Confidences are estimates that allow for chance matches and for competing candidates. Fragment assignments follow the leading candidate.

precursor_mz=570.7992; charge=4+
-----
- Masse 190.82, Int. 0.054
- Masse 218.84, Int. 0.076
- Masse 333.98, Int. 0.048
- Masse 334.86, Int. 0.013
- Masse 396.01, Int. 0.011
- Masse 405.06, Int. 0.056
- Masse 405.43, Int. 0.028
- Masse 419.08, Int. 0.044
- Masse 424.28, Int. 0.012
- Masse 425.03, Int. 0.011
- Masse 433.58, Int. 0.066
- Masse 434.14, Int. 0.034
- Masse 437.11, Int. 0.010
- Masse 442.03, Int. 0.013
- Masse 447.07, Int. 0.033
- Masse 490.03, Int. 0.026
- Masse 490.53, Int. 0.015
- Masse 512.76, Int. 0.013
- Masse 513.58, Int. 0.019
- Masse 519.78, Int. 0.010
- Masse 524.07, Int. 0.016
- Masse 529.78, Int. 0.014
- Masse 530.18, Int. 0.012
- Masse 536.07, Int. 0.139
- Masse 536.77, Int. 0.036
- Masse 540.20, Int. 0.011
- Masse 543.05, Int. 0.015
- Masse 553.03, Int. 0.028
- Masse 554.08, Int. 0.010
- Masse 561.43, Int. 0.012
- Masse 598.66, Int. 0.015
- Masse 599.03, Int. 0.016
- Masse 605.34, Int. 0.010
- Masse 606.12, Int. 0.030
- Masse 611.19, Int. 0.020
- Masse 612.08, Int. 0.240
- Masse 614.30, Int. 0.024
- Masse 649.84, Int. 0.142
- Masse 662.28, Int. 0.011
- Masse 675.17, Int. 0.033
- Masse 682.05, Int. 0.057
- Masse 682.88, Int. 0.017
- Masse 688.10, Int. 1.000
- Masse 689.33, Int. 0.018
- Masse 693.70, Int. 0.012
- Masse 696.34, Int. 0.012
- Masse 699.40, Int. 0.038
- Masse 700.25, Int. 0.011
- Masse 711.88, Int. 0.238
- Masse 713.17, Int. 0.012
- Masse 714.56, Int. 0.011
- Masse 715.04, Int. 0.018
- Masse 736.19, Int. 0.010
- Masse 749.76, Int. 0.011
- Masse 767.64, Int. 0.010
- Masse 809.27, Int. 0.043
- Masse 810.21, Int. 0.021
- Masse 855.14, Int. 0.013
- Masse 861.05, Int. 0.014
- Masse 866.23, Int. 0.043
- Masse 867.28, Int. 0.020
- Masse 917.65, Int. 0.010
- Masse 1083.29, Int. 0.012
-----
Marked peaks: y7 809.27; y7²⁺ 405.06; y8 +G 866.23; y8²⁺ 433.58; y9²⁺ +I 490.03; y11²⁺ +TF 614.30; y15³⁺ 536.07; y17³⁺ +LD 612.08; y18³⁺ +I 649.84; y19³⁺ +D 688.10; y20³⁺ +A 711.88; b2 +FA 218.84; b3 +D 333.98; b4 +I 447.07; b6 +LD 675.17; a4 419.08; y7 M+1 810.21; y8 M+1 867.28
Best hit: FADILDAHGITFIGPTADHIR
Reliability: 99%
Mods: none
Calculated monoisotopic mass: 2279.1699 Da
Mass error: -1.0 ppm
Source protein: Biotin carboxylase (accC, A0A7Y2R3U3)
Location: 91-111
Order not shown by the fragments: L5-D6, A7-I10, T11-F12, P15-R21

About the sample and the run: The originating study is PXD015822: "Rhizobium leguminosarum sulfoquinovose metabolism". The sample was prepared from Rhizobium cf. leguminosarum. Conditions of this sample: material: whole cell lysate; treatment: sulfoquinovose. The peptides come from proteins digested with trypsin. Measured on LTQ Orbitrap Elite (CID). Expect fragment mass errors of up to 0.5 m/z.